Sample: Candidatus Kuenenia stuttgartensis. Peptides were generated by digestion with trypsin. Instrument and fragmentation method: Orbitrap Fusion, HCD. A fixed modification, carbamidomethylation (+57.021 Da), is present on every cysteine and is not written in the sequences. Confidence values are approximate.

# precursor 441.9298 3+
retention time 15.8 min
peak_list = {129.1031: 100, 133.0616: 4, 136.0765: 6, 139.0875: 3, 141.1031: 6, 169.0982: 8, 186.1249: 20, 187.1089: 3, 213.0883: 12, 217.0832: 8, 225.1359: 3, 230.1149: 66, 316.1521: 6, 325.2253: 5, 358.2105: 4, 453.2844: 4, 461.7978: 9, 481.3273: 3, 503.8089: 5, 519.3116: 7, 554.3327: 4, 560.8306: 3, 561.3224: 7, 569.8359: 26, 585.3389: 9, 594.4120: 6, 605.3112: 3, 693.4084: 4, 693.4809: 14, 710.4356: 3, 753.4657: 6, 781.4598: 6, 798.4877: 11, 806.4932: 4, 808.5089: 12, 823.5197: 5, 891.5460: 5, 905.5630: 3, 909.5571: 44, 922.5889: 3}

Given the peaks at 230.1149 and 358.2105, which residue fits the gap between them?
The peaks are 128.0956 apart, matching lysine (K) with residue mass 128.0950.

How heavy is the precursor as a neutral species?
Neutral mass: 1322.768 Da; formula: (m/z − 1.00728) × 3.

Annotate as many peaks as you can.
133.0616 is y1 +N, 230.1149 is y2 +P, 358.2105 is y3 +K, 554.3327 is y5 +PV, 710.4356 is y6 +R, 823.5197 is y7 +I, 922.5889 is y8 +V, 461.7978 is y8^2, 519.3116 is y9^2 +D, 569.8359 is y10^2 +T, 186.1249 is b2 +GK, 213.0883 is y2-17, 693.4084 is y6-17, 806.4932 is y7-17, 905.5630 is y8-17, 453.2844 is y8-17^2, 560.8306 is y10-18^2, 561.3224 is y10-17^2, 169.0982 is b2-17, 217.0832 is int. TD, 316.1521 is int. TDV, 325.2253 is int. PVK, 481.3273 is int. RPVK

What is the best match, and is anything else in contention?
GKTDVIRPVKPN (secure, 99%)

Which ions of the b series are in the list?
b2.

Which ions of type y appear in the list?
y1, y2, y3, y5, y6, y7, y8, y9 and y10.

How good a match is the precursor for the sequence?
Calc. m/z 441.9296, error +0.4 ppm.

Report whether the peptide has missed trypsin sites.
Missed sites: 1, after K2.